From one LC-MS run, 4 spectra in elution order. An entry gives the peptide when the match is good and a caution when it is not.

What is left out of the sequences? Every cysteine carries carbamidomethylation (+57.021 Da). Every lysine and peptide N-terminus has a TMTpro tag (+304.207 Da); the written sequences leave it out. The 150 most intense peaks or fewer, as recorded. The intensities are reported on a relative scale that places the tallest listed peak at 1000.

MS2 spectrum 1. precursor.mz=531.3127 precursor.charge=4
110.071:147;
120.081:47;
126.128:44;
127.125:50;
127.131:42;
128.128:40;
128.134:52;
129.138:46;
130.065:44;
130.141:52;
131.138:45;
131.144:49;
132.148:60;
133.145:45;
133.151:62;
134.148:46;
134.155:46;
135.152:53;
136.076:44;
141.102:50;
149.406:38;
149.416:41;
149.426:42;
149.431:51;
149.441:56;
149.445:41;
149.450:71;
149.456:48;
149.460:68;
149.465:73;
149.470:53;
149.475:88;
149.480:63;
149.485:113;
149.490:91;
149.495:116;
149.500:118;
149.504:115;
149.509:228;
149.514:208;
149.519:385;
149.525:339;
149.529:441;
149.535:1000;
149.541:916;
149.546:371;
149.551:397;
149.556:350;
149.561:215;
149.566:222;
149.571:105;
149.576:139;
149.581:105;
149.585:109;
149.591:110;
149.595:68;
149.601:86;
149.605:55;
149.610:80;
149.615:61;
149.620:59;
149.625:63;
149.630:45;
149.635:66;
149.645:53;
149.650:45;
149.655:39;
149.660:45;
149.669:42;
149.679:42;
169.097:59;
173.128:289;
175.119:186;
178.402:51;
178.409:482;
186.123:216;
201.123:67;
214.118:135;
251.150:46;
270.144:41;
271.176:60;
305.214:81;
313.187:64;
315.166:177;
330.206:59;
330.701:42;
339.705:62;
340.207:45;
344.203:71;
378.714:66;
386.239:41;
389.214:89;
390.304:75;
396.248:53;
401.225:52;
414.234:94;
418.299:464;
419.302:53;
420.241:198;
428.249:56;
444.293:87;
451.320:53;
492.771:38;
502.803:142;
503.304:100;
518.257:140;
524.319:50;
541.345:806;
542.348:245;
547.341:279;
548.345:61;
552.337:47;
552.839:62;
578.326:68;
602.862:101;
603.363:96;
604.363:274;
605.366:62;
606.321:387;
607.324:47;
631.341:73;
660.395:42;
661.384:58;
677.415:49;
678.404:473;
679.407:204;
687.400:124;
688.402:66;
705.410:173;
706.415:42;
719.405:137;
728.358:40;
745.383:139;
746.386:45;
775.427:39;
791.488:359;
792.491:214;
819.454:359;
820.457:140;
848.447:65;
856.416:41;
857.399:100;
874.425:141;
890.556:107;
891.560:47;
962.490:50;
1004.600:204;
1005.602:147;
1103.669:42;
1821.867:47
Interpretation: LEGTNVTVNVLHPGIVR
Estimated probability: 99%
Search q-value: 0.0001
Annotated peaks:
- 110.071: imm(H)
- 126.128: reporter ion
- 127.125: reporter ion
- 127.131: reporter ion
- 128.128: reporter ion
- 128.134: reporter ion
- 129.138: reporter ion
- 130.141: reporter ion
- 131.138: reporter ion
- 131.144: reporter ion
- 132.148: reporter ion
- 133.145: reporter ion
- 133.151: reporter ion
- 134.148: reporter ion
- 134.155: reporter ion
- 135.152: reporter ion
- 175.119: y1
- 271.176: y5²⁺
- 305.214: tag ion
- 313.187: int VNV
- 315.166: int TNV
- 339.705: y6²⁺
- 340.207: y6²⁺ isotope
- 390.304: a1
- 396.248: y7²⁺
- 414.234: int NVTV
- 418.299: b1
- 419.302: b1 isotope
- 444.293: y4
- 502.803: y9²⁺
- 503.304: y9²⁺ isotope
- 524.319: y5-NH3
- 541.345: y5
- 542.348: y5 isotope
- 547.341: b2
- 548.345: b2 isotope
- 552.337: y10²⁺
- 552.839: y10²⁺ isotope
- 602.862: y11²⁺
- 603.363: y11²⁺ isotope
- 604.363: b3
- 605.366: b3 isotope
- 661.384: y6-NH3
- 677.415: a4
- 678.404: y6
- 679.407: y6 isotope
- 687.400: b4-H2O
- 688.402: b4-H2O isotope
- 705.410: b4
- 706.415: b4 isotope
- 791.488: y7
- 792.491: y7 isotope
- 819.454: b5
- 820.457: b5 isotope
- 890.556: y8
- 891.560: y8 isotope
- 1004.600: y9
- 1005.602: y9 isotope
- 1103.669: y10

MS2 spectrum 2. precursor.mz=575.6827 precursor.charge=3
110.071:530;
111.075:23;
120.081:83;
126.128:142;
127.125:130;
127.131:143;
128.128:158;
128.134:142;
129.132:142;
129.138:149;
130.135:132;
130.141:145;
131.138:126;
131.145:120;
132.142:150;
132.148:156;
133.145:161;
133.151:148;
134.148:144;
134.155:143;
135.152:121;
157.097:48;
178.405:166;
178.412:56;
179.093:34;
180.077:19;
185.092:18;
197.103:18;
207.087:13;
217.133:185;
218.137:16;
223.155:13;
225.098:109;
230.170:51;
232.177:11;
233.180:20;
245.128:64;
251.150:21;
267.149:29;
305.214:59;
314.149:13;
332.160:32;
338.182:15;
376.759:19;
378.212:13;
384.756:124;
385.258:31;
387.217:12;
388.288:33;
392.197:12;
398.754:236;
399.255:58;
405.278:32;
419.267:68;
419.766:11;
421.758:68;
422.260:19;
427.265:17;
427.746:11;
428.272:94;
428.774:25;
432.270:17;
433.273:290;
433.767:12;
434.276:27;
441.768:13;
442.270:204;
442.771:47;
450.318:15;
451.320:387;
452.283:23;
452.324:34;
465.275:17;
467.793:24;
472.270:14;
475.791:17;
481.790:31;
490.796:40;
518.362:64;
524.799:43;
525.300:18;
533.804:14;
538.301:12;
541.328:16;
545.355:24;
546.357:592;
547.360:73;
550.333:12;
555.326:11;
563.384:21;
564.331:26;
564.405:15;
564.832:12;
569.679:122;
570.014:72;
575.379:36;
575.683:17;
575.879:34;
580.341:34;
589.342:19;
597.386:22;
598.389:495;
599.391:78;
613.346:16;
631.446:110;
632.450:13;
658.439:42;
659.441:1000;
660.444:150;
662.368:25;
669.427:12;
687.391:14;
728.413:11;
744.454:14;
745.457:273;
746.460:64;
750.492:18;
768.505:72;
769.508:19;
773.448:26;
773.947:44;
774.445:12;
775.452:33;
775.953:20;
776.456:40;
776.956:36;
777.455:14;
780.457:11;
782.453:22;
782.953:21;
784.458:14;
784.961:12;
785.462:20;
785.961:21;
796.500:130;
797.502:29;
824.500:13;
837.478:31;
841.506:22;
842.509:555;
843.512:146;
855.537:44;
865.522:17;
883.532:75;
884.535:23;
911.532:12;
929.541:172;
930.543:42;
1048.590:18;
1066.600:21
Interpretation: QLLHSPFFK
Estimated probability: 99%
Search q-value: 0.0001
Annotated peaks:
- 110.071: imm(H)
- 111.075: imm(H) isotope
- 120.081: imm(F)
- 126.128: reporter ion
- 127.125: reporter ion
- 127.131: reporter ion
- 128.128: reporter ion
- 128.134: reporter ion
- 129.132: reporter ion
- 129.138: reporter ion
- 130.135: reporter ion
- 130.141: reporter ion
- 131.138: reporter ion
- 131.145: reporter ion
- 132.142: reporter ion
- 132.148: reporter ion
- 133.145: reporter ion
- 133.151: reporter ion
- 134.148: reporter ion
- 134.155: reporter ion
- 135.152: reporter ion
- 157.097: int SP-CO
- 185.092: int SP
- 197.103: int HS-CO
- 207.087: int HS-H2O
- 217.133: int PF-CO
- 218.137: int PF-CO isotope
- 223.155: int LH-CO
- 225.098: int HS
- 245.128: int PF
- 251.150: int LH
- 305.214: tag ion
- 314.149: int SPF-H2O
- 332.160: int SPF
- 338.182: int LHS
- 392.197: int PFF
- 398.754: b4²⁺
- 399.255: b4²⁺ isotope
- 405.278: a1
- 421.758: y4²⁺
- 422.260: y4²⁺ isotope
- 433.273: b1
- 434.276: b1 isotope
- 442.270: b5²⁺
- 442.771: b5²⁺ isotope
- 451.320: y1
- 452.324: y1 isotope
- 465.275: y5²⁺
- 481.790: b6-H2O²⁺
- 490.796: b6²⁺
- 518.362: a2
- 524.799: y6-H2O²⁺
- 525.300: y6-H2O²⁺ isotope
- 533.804: y6²⁺
- 546.357: b2
- 547.360: b2 isotope
- 555.326: b7-H2O²⁺
- 564.331: b7²⁺
- 564.832: b7²⁺ isotope
- 569.679: parent-H2O³⁺
- 570.014: parent-H2O³⁺ isotope
- 575.683: parent³⁺
- 598.389: y2
- 599.391: y2 isotope
- 631.446: a3
- 632.450: a3 isotope
- 659.441: b3
- 660.444: b3 isotope
- 745.457: y3
- 746.460: y3 isotope
- 768.505: a4
- 769.508: a4 isotope
- 796.500: b4
- 797.502: b4 isotope
- 824.500: y4-H2O
- 842.509: y4
- 843.512: y4 isotope
- 855.537: a5
- 865.522: b5-H2O
- 883.532: b5
- 884.535: b5 isotope
- 911.532: y5-H2O
- 929.541: y5
- 930.543: y5 isotope
- 1048.590: y6-H2O
- 1066.600: y6

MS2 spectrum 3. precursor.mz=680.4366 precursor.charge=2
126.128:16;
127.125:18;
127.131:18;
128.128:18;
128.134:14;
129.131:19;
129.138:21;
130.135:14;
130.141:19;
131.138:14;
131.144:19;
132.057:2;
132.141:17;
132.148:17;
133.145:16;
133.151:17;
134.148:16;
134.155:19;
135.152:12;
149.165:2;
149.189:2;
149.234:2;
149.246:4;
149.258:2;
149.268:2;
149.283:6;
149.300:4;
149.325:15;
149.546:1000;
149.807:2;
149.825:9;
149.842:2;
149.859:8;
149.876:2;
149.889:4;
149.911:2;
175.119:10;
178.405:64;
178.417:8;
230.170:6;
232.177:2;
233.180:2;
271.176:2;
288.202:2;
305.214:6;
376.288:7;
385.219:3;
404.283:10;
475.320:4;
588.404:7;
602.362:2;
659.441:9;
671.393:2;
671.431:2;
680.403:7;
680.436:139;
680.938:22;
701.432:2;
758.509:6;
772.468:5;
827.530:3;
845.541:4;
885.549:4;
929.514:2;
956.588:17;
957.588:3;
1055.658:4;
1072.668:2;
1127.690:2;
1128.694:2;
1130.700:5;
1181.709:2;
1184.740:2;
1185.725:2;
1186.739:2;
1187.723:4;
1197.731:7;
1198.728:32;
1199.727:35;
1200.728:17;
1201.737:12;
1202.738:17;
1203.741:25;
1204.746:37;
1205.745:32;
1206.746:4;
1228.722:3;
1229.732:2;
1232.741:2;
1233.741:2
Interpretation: VALAVSLNLR
Estimated probability: 60%
Alternatives: other (prob. 40%)
Annotated peaks:
- 126.128: reporter ion
- 127.125: reporter ion
- 127.131: reporter ion
- 128.128: reporter ion
- 128.134: reporter ion
- 129.131: reporter ion
- 129.138: reporter ion
- 130.135: reporter ion
- 130.141: reporter ion
- 131.138: reporter ion
- 131.144: reporter ion
- 132.141: reporter ion
- 132.148: reporter ion
- 133.145: reporter ion
- 133.151: reporter ion
- 134.148: reporter ion
- 134.155: reporter ion
- 135.152: reporter ion
- 175.119: y1
- 271.176: y2-NH3
- 288.202: y2
- 305.214: tag ion
- 376.288: a1
- 385.219: y3-NH3
- 404.283: b1
- 475.320: b2
- 588.404: b3
- 602.362: y5
- 659.441: b4
- 671.431: parent-H2O²⁺
- 680.436: parent²⁺
- 680.938: parent²⁺ isotope
- 701.432: y6
- 758.509: b5
- 772.468: y7
- 827.530: b6-H2O
- 845.541: b6
- 885.549: y8
- 956.588: y9
- 957.588: y9 isotope
- 1055.658: b8-NH3
- 1072.668: b8

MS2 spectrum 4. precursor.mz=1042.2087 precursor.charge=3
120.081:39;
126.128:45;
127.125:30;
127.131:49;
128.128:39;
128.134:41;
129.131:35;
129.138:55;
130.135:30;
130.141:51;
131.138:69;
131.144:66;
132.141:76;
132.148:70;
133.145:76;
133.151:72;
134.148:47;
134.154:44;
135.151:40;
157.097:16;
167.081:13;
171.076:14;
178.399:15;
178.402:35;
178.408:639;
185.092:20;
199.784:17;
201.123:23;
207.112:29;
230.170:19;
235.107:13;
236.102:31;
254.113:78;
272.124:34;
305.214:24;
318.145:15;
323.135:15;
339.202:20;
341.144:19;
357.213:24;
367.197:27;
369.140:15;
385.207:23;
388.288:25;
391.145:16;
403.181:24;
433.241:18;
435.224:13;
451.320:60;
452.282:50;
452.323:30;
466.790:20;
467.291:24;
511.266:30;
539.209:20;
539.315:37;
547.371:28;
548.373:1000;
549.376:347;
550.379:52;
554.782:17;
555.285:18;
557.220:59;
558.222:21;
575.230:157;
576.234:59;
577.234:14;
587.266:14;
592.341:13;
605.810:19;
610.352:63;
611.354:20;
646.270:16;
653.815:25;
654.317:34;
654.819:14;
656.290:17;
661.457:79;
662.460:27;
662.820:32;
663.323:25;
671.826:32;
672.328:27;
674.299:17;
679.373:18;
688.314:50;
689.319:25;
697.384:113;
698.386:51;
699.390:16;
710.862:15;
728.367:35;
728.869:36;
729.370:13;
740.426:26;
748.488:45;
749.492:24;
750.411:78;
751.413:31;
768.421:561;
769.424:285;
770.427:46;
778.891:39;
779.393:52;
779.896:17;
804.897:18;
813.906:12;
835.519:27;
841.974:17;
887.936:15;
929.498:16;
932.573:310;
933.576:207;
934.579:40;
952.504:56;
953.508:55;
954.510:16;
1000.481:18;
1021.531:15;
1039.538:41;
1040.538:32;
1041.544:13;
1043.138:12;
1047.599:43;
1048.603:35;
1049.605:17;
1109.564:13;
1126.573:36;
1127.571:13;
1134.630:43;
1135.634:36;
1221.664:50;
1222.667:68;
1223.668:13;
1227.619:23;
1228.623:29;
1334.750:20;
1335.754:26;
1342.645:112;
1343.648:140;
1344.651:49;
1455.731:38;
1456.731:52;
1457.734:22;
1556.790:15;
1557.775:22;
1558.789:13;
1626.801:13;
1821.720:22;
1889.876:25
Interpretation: FSASAPSSSTDITSFLSSDPSSLPK
Estimated probability: 99%
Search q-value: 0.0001
Annotated peaks:
- 120.081: imm(F)
- 126.128: reporter ion
- 127.125: reporter ion
- 127.131: reporter ion
- 128.128: reporter ion
- 128.134: reporter ion
- 129.131: reporter ion
- 129.138: reporter ion
- 130.135: reporter ion
- 130.141: reporter ion
- 131.138: reporter ion
- 131.144: reporter ion
- 132.141: reporter ion
- 132.148: reporter ion
- 133.145: reporter ion
- 133.151: reporter ion
- 134.148: reporter ion
- 134.154: reporter ion
- 135.151: reporter ion
- 157.097: int PS-CO
- 167.081: int PS-H2O
- 185.092: int PS
- 201.123: int LS
- 207.112: int SF-CO
- 235.107: int SF
- 254.113: int PSS-H2O
- 272.124: int PSS
- 305.214: tag ion
- 385.207: int PSSL
- 391.145: int SSTD
- 403.181: int LSSD
- 435.224: int SFLS
- 451.320: y1
- 452.282: b1
- 452.323: y1 isotope
- 466.790: y6²⁺
- 539.315: b2
- 548.373: y2
- 549.376: y2 isotope
- 550.379: y2 2nd isotope
- 575.230: int PSSSTD
- 576.234: int PSSSTD isotope
- 577.234: int PSSSTD 2nd isotope
- 592.341: b3-H2O
- 610.352: b3
- 611.354: b3 isotope
- 661.457: y3
- 662.460: y3 isotope
- 679.373: b4-H2O
- 697.384: b4
- 698.386: b4 isotope
- 699.390: b4 2nd isotope
- 740.426: a5
- 748.488: y4
- 749.492: y4 isotope
- 750.411: b5-H2O
- 751.413: b5-H2O isotope
- 768.421: b5
- 769.424: b5 isotope
- 770.427: b5 2nd isotope
- 835.519: y5
- 932.573: y6
- 933.576: y6 isotope
- 934.579: y6 2nd isotope
- 952.504: b7
- 953.508: b7 isotope
- 954.510: b7 2nd isotope
- 1021.531: b8-H2O
- 1039.538: b8
- 1040.538: b8 isotope
- 1041.544: b8 2nd isotope
- 1047.599: y7
- 1048.603: y7 isotope
- 1049.605: y7 2nd isotope
- 1126.573: b9
- 1127.571: b9 isotope
- 1134.630: y8
- 1135.634: y8 isotope
- 1221.664: y9
- 1222.667: y9 isotope
- 1223.668: y9 2nd isotope
- 1227.619: b10
- 1228.623: b10 isotope
- 1334.750: y10
- 1335.754: y10 isotope
- 1342.645: b11
- 1343.648: b11 isotope
- 1344.651: b11 2nd isotope
- 1455.731: b12
- 1456.731: b12 isotope
- 1457.734: b12 2nd isotope

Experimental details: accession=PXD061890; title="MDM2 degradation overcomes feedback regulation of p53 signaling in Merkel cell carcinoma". The origin of the sample is Homo sapiens. Proteins were digested with trypsin. Which instrument and fragmentation? Orbitrap Fusion Lumos and HCD.